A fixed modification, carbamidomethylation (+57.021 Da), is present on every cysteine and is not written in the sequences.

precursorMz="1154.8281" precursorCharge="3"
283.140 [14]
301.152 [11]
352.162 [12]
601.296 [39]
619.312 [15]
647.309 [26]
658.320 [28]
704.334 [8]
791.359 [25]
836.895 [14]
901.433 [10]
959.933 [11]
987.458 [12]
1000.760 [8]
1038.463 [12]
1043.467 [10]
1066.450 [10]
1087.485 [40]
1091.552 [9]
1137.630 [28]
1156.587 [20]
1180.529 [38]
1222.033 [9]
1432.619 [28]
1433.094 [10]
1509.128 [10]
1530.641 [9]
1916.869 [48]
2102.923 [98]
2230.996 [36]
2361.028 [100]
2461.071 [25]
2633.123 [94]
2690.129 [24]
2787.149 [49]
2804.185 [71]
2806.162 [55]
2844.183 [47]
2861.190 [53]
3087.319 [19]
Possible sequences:
* VWSHHGSPVLADRDDEDGEAGETGDGDGPGAGSVGG (confidence 90%)
Chemical formula: C141H208N44O59
Precursor mass error: -0.1 ppm
Bonds covered: 17 of 35
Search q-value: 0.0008
Source protein: SnoaL-like domain-containing protein (SRIMR7_17280, A0ABY3Z1H6)
Order not shown by the fragments: V1-H5, P8-D15, G24-D25, P29-A31, G32-G36
Annotation: 601.296 -> y8; 658.320 -> y9; 647.309 -> b5; 704.334 -> b6; 791.359 -> b7; 836.895 -> b15++; 901.433 -> b16++; 1916.869 -> b17; 987.458 -> b18++; 2102.923 -> b19; 1087.485 -> b20++; 2230.996 -> b21; 1180.529 -> b22++; 2461.071 -> b23; 2633.123 -> b25; 2690.129 -> b26; 3087.319 -> b31; 301.152 -> y4-H2O; 1043.467 -> b19-NH3++; 1222.033 -> b23-H2O++; 2787.149 -> b27-H2O; 2844.183 -> b28-H2O; 619.312 -> a5; 283.140 -> int. GPGA

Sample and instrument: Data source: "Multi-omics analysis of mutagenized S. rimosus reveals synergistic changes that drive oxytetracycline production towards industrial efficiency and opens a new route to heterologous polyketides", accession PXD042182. Organism(s): Streptomyces rimosus subsp. rimosus. The sample: material: cells. Digestion of the proteins employed trypsin. Mass spectrometer: Q Exactive HF. Where isotope peaks gave a fragment's charge, it was converted to its singly charged m/z.